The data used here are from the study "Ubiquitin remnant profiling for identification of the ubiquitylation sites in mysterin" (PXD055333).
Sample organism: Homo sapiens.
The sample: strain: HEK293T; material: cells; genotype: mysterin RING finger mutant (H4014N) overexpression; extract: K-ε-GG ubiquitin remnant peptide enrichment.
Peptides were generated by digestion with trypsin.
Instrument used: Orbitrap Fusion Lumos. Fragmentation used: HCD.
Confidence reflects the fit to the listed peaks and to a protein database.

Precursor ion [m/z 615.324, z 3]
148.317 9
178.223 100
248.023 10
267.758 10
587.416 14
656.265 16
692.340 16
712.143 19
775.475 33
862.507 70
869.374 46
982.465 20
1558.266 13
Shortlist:
* MHWSNVGGLSGMILTLK [fairly confident, 90%]
Modified residues: none; Elemental formula: C82H134N22O22S2; Monoisotopic mass: 1842.9484 Da; Bonds covered: 5 of 16; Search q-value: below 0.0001; Species: Homo sapiens; Residues whose order the peaks leave open: M1-N5, V6-G8, G11-M12, I13-K17
Annotated peaks: 862.507 = y8, 869.374 = b8, 775.475 = y7, 982.465 = b9, 656.265 = b5, 587.416 = y5